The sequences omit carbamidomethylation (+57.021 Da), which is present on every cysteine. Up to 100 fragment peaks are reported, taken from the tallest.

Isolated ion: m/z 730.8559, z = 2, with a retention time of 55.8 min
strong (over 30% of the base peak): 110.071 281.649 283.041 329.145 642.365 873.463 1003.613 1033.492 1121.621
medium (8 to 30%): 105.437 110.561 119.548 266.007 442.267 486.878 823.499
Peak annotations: 873.463: y8, 1033.492: y9 +C, 329.145: b3 +VND
Proposed sequence: VNDVCANGEELIK (prob. 90%)
PTMs: only the fixed ones
Precursor error: -0.3 ppm
Matched intensity: 35%
Bonds covered: 3 of 12
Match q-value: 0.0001
Observed mass: 1459.697 Da
Order not fixed by the main ion series: V1-D3, A6-K13

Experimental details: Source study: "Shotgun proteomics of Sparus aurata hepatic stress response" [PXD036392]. The sample is from Sparus aurata. Recorded for this sample: material: liver; trial: net handling; time: 45 days. The digestion used trypsin. Note that the instrument was Q Exactive.